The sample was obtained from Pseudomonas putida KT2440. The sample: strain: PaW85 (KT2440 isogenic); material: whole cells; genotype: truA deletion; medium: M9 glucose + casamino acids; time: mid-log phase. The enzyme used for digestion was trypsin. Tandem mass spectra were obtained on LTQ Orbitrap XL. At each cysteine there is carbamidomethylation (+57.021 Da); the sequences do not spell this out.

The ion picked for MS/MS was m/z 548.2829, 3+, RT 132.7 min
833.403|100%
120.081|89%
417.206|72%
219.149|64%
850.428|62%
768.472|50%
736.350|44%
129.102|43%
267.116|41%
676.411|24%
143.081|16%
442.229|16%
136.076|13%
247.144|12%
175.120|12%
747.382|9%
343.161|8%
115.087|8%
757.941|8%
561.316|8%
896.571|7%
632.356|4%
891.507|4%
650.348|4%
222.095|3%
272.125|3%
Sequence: AAEVAPSLAPPEEFSK - 90%
Calculated monoisotopic mass: 1641.8250 Da; Precursor error: +1.1 ppm; Bond coverage: 5 of 15; Source protein: Motility protein fimV (fimV, Q88LE1); Species: Pseudomonas putida; Measured neutral mass: 1641.827 Da
Identified fragments: 115.087 is a2, 120.081 is imm(F), 129.102 is y1-H2O, 143.081 is b2, 272.125 is b3, 417.206 is y7++, 442.229 is b5, 736.350 is y6, 833.403 is y7